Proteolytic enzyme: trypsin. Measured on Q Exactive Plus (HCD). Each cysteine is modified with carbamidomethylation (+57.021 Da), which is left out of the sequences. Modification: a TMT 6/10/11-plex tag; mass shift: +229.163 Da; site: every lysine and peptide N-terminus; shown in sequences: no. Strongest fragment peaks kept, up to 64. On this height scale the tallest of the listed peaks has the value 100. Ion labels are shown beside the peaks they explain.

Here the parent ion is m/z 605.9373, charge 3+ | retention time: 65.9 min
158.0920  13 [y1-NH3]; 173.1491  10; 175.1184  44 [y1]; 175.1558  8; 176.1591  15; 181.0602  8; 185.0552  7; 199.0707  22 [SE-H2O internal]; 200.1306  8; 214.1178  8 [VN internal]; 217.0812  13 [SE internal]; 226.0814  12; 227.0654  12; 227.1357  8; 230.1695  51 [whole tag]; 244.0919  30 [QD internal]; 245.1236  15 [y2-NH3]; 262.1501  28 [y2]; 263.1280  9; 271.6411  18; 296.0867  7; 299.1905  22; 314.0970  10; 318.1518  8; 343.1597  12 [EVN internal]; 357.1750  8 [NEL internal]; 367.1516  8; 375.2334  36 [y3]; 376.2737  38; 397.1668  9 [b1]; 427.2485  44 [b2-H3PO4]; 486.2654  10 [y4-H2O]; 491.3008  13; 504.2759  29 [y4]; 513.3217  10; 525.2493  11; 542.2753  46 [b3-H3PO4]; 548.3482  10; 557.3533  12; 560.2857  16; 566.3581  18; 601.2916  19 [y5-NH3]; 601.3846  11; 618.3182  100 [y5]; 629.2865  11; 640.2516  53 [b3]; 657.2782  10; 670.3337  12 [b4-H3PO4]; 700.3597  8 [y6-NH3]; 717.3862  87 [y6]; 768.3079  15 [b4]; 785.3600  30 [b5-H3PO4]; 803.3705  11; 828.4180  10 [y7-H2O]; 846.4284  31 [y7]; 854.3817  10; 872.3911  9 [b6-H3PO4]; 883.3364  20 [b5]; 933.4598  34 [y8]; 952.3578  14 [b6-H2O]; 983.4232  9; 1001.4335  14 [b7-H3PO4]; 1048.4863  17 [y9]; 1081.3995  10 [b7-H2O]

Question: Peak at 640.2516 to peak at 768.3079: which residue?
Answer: It works out to 128.0563, which fits glutamine (Q) (residue mass 128.0586).

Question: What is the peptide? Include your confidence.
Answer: S[Phospho]QDQDSEVNELSR, 0.99